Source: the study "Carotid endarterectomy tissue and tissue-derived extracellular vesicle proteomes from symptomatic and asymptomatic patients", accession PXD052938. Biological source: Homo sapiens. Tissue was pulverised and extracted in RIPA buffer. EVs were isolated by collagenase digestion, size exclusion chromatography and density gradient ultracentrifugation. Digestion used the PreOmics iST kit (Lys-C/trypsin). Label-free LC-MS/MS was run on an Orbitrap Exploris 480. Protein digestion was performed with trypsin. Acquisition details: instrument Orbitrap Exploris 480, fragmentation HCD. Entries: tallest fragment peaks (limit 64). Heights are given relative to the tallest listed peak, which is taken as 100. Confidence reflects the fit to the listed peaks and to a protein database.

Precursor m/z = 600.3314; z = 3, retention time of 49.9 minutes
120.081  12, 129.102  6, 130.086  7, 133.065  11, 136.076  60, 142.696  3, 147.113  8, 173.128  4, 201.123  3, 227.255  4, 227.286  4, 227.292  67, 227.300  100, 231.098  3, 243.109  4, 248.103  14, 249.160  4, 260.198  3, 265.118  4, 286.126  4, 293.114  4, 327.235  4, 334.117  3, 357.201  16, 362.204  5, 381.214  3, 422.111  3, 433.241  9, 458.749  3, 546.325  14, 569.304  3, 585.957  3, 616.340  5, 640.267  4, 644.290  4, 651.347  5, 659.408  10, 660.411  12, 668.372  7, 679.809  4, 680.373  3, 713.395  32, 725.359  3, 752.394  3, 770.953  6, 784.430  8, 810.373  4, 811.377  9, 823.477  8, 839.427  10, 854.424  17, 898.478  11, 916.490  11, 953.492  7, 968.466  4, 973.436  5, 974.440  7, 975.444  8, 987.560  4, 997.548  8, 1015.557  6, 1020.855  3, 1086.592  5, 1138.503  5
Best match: EEGIRLFAVAPNQNLK
Match confidence: 90%
Formula: C80H131N23O24 | Mass error: -0.8 ppm | Bond coverage: 7 of 15 | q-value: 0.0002 | Protein: Collagen alpha-2(VI) chain (COL6A2, P12110) | Protein positions: 182-197 | Organism: Homo sapiens | Residues the ladder does not order: G3-A8, N12-N14
Fragment annotation: 120.081 imm(F), 129.102 y1-18, 130.086 y1-17, 147.113 y1, 231.098 a2, 260.198 y2, 357.201 y6^2, 458.749 b8^2, 616.340 y5, 680.373 b6-18, 713.395 y6, 770.953 y14^2, 784.430 y7, 898.478 b8-18, 916.490 b8, 987.560 a9, 997.548 b9-18, 1015.557 b9, 1086.592 b10
Likely co-fragmented peptide: AGDHTTGLGYYLLANTK (3+, m/z 598.97): 362.204 y3, 433.241 y4, 546.325 y5, 640.267 b7, 659.408 y6, 810.373 b9, 973.436 b10